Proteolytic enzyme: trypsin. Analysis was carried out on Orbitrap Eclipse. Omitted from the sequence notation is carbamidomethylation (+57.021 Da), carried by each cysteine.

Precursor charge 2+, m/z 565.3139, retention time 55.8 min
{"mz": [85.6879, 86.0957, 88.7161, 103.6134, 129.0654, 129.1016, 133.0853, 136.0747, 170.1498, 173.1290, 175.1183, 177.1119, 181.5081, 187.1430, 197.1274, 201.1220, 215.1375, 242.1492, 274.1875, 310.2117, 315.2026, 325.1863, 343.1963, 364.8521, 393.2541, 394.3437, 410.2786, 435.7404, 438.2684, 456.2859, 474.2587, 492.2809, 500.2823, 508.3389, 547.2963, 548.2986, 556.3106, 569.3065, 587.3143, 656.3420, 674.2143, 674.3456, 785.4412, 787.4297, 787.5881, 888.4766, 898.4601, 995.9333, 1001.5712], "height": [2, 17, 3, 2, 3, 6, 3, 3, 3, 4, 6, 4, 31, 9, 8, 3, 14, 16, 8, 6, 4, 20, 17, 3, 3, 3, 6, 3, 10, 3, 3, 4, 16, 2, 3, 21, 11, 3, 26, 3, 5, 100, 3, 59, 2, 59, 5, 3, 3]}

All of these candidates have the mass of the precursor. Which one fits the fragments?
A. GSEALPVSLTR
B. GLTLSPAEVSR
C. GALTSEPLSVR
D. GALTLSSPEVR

D

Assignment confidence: secure
Interpreted peaks: 674.3456 y6, 787.4297 y7, 888.4766 y8, 587.3143 y5, 325.1863 b4-H2O, 86.0957 L/I immonium, 343.1963 b4, 500.2823 y4, 242.1492 b3, 215.1375 internal LT, 556.3106 parent-H2O++, 438.2684 b5-H2O, 187.1430 internal LT-CO, 197.1274 internal LT-H2O, 274.1875 y2, 175.1183 y1, 492.2809 y9-H2O++, 315.2026 a4, 173.1290 internal LS-CO, 129.0654 b2, 201.1220 internal LS, 456.2859 b5, 569.3065 y5-H2O, 1001.5712 y9, 656.3420 y6-H2O, 435.7404 y8-H2O++